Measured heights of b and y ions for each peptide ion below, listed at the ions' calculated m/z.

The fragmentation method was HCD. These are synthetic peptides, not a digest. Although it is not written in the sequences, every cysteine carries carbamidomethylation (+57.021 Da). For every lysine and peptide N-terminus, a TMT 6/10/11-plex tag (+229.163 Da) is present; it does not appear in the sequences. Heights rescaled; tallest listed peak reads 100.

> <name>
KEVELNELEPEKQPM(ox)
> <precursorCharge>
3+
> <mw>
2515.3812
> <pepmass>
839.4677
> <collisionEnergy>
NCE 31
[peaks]
166.053|5 (y1)
263.106|36 (y2)
294.218|1 (b1^2)
358.739|8 (b2^2)
391.165|1 (y3)
408.273|7 (b3^2)
472.794|23 (b4^2)
487.763|30 (y6^2)
529.337|17 (b5^2)
552.284|1 (y7^2)
586.358|28 (b6^2)
650.879|97 (b7^2)
707.421|59 (b8^2)
716.471|2 (b2)
748.422|5 (y4)
771.943|100 (b9^2)
815.539|2 (b3)
820.469|2 (b10^2)
877.465|2 (y5)
884.990|3 (b11^2)
944.582|4 (b4)
974.518|32 (y6)
1057.666|4 (b5)
1063.619|6 (b12^2)
1103.560|6 (y7)
1127.649|10 (b13^2)
1171.709|2 (b6)
1216.645|1 (y8)
1300.751|3 (b7)
1413.835|2 (b8)
1542.878|4 (b9)

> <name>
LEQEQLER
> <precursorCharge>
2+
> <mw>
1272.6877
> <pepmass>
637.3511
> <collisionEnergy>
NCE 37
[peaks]
175.119|100 (y1)
304.162|7 (y2)
343.254|32 (b1)
417.246|7 (y3)
472.297|42 (b2)
545.304|31 (y4)
600.355|41 (b3)
674.347|9 (y5)
729.398|62 (b4)
802.405|29 (y6)
857.457|68 (b5)
931.448|34 (y7)
970.541|25 (b6)
1099.583|35 (b7)

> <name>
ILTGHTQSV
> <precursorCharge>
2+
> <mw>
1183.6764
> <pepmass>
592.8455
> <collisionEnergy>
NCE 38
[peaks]
118.086|8 (y1)
205.118|7 (y2)
333.177|4 (y3)
343.254|26 (b1)
376.237|66 (b5^2)
426.761|63 (b6^2)
434.225|2 (y4)
456.338|21 (b2)
490.790|18 (b7^2)
534.306|14 (b8^2)
557.386|24 (b3)
571.283|2 (y5)
614.407|100 (b4)
628.305|1 (y6)
751.466|25 (b5)
852.514|5 (b6)

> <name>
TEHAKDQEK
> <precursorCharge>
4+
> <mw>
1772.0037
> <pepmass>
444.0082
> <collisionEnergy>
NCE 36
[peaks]
299.163|73 (b3^2)
331.218|10 (b1)
334.682|11 (b4^2)
342.543|15 (b5^3)
376.276|34 (y1)
380.885|71 (b6^3)
423.572|13 (b7^3)
460.260|100 (b2)
466.586|3 (b8^3)
505.318|24 (y2)
513.311|8 (b5^2)
553.335|30 (y5^2)
570.824|19 (b6^2)
588.853|43 (y6^2)
597.319|20 (b3)
633.377|25 (y3)
748.404|12 (y4)